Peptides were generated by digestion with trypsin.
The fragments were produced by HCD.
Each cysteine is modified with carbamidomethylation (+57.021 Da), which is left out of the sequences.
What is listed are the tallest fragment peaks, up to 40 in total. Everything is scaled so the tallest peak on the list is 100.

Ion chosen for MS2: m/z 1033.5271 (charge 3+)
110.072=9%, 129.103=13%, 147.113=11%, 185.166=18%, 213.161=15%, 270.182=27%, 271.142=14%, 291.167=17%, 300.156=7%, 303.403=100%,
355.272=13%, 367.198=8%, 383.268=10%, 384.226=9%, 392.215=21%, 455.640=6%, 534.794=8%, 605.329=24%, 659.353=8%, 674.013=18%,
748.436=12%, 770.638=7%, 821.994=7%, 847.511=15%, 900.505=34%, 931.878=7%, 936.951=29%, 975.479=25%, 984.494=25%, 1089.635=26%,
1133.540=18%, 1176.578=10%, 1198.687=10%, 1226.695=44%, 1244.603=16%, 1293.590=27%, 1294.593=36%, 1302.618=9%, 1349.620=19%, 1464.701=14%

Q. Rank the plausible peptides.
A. {"VLGIIDHVLEHPPETVSETGPASDGGVTSGK": 0.99}

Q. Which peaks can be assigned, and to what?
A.
| m/z | ion |
|---|---|
| 147.113 | y1 |
| 291.167 | y3 |
| 392.215 | y4 |
| 605.329 | y7 |
| 975.479 | y11 |
| 1133.540 | y13 |
| 1349.620 | y15 |
| 936.951 | y20++ |
| 1244.603 | y25++ |
| 213.161 | b2 |
| 270.182 | b3 |
| 383.268 | b4 |
| 748.436 | b7 |
| 847.511 | b8 |
| 1089.635 | b10 |
| 1226.695 | b11 |
| 129.103 | y1-H2O |
| 185.166 | a2 |
| 355.272 | a4 |
| 110.072 | imm(H) |

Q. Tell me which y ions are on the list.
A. y1, y3, y4, y7, y11, y13, y15, y20 and y25.

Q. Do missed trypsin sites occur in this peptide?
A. None present.